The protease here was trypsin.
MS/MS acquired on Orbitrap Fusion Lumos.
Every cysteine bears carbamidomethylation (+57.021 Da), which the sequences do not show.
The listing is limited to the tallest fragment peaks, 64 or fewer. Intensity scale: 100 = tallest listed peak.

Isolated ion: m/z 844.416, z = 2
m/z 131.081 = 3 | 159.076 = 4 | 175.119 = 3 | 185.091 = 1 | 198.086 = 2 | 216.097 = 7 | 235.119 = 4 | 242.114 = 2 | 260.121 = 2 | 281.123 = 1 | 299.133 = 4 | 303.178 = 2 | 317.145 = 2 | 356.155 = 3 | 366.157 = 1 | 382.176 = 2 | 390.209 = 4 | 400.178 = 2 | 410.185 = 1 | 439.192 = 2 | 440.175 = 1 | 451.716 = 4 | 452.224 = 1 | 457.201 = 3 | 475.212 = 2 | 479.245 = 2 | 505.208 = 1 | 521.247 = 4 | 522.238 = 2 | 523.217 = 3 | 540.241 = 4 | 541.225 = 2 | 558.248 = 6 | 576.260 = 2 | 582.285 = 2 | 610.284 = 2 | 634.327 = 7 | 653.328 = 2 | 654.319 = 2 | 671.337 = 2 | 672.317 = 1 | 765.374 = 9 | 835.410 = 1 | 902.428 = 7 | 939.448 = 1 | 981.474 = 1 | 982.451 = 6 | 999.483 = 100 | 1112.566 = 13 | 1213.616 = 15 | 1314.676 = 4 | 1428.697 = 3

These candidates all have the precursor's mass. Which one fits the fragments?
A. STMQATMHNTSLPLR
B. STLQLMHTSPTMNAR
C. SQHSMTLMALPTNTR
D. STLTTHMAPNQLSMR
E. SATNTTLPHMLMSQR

Answer: E
Matched b and y ions per candidate: 1 for A, 2 for B, 3 for C, 2 for D and 17 for E.

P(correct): 0.99
Assignments: 175.119 y(1) +R, 303.178 y(2) +Q, 390.209 y(3) +S, 521.247 y(4) +M, 634.327 y(5) +L, 765.374 y(6) +M, 902.428 y(7) +H, 451.716 y(7) 2+, 999.483 y(8) +P, 1112.566 y(9) +L, 1213.616 y(10) +T, 1314.676 y(11) +T, 1428.697 y(12) +N, 159.076 b(2) +SA, 260.121 b(3) +T, 475.212 b(5) +NT, 576.260 b(6) +T, 981.474 y(8)-H2O, 982.451 y(8)-NH3, 242.114 b(3)-H2O, 356.155 b(4)-H2O, 457.201 b(5)-H2O, 558.248 b(6)-H2O, 671.337 b(7)-H2O, 672.317 b(7)-NH3, 131.081 a(2), 835.410 parent-H2O 2+, 198.086 internal TN-H2O, 216.097 internal TN, 235.119 internal PH, 299.133 internal TNT-H2O, 317.145 internal TNT, 366.157 internal PHM, 479.245 internal LPHM, 610.284 internal PHMLM